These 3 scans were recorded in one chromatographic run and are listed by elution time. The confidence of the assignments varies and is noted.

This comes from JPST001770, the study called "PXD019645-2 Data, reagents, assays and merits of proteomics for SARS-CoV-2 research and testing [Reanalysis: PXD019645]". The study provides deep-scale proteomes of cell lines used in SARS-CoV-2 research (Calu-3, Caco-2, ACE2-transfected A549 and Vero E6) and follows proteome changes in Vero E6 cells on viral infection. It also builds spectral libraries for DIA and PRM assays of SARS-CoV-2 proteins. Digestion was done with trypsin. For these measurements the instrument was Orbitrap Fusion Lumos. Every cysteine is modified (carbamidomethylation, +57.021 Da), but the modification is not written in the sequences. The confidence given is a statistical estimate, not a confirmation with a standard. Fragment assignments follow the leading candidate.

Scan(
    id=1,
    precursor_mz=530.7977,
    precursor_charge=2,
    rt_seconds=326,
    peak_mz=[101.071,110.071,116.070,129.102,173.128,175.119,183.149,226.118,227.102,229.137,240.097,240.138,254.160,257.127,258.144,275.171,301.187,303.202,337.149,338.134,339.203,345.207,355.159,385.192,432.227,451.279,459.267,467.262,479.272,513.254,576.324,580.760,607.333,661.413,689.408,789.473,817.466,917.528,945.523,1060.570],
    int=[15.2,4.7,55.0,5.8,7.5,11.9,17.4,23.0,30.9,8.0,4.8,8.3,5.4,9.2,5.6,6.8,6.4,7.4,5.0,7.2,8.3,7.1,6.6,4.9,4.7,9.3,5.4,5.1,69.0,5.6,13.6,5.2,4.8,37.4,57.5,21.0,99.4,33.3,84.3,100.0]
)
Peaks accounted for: none made
Sequence: not identified

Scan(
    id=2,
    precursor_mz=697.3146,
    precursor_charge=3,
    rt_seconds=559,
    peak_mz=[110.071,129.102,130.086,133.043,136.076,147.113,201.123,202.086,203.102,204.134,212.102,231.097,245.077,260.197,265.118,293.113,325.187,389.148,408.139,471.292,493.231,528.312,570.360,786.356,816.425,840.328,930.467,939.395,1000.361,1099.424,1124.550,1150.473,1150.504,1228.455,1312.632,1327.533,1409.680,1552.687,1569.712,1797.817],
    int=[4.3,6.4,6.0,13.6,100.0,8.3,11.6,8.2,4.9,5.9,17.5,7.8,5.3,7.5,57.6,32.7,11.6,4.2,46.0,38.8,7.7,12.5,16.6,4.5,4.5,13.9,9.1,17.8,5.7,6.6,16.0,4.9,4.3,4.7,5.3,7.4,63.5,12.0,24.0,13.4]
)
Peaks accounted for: none made
Sequence: unassigned

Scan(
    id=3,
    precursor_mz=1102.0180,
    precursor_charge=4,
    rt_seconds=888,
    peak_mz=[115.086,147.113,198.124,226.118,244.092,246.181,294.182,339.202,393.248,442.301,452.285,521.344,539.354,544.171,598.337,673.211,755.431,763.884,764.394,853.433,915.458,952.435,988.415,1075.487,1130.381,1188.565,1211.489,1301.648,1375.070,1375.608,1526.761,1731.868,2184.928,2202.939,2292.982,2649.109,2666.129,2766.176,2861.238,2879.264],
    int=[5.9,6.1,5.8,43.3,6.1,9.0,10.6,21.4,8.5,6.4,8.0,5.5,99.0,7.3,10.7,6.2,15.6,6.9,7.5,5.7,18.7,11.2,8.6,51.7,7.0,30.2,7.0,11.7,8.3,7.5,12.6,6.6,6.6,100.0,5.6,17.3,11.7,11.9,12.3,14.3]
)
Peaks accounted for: none made
Sequence: unknown